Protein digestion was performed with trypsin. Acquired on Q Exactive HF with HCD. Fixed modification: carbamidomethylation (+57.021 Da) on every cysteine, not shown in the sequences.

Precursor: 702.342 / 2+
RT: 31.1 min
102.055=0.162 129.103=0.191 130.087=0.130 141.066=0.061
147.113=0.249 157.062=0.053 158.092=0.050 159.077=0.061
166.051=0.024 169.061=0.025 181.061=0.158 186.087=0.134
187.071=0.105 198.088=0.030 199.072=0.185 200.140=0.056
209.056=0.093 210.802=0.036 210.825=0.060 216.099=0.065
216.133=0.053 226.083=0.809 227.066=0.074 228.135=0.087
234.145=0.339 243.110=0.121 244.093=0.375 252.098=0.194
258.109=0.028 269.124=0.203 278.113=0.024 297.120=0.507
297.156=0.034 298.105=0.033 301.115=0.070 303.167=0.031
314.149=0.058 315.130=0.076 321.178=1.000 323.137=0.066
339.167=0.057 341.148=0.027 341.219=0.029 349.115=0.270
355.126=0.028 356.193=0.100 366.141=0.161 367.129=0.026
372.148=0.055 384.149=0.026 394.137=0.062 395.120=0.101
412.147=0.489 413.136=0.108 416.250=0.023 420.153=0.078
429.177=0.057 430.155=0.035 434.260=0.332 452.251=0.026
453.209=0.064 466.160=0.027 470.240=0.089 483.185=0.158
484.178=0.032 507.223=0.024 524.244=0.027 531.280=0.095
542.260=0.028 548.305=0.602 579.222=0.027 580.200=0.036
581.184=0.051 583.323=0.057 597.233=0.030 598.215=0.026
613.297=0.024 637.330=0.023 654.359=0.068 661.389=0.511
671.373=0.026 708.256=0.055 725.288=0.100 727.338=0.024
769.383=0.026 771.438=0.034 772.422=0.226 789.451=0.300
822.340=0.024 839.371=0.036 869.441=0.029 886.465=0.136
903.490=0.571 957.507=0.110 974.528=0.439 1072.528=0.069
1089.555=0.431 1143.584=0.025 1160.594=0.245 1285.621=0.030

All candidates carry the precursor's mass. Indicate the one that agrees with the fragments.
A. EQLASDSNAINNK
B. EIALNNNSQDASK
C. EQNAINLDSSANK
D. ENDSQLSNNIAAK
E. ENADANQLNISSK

Result: E, ENADANQLNISSK. Count of matched b and y ions: 2 for A, 3 for B, 3 for C, 3 for D and 15 for E.

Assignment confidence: almost certain
Peak assignments:
m/z 102.055: a1
m/z 129.103: y1-H2O
m/z 130.087: y1-NH3
m/z 147.113: y1
m/z 158.092: internal NA-CO
m/z 159.077: internal AD-CO
m/z 186.087: internal NA
m/z 187.071: internal AD
m/z 200.140: internal LN-CO
m/z 216.099: a2
m/z 216.133: y2-H2O
m/z 226.083: b2-H2O
m/z 227.066: b2-NH3
m/z 228.135: internal LN
m/z 234.145: y2
m/z 243.110: internal NQ
m/z 244.093: b2
m/z 258.109: internal ADA
m/z 297.120: b3-H2O
m/z 298.105: b3-NH3
m/z 301.115: internal NAD
m/z 303.167: y3-H2O
m/z 314.149: internal ANQ
m/z 315.130: b3
m/z 321.178: y3
m/z 341.219: internal LNI
m/z 356.193: internal NQL
m/z 412.147: b4-H2O
m/z 416.250: y4-H2O
m/z 429.177: internal DANQ
m/z 430.155: b4
m/z 434.260: y4
m/z 452.251: y8^2+
m/z 470.240: internal NQLN
m/z 483.185: b5-H2O
m/z 531.280: y5-NH3
m/z 548.305: y5
m/z 597.233: b6-H2O
m/z 598.215: b6-NH3
m/z 661.389: y6
m/z 725.288: b7-H2O
m/z 771.438: y7-H2O
m/z 772.422: y7-NH3
m/z 789.451: y7
m/z 886.465: y8-NH3
m/z 903.490: y8
m/z 957.507: y9-NH3
m/z 974.528: y9
m/z 1072.528: y10-NH3
m/z 1089.555: y10
m/z 1160.594: y11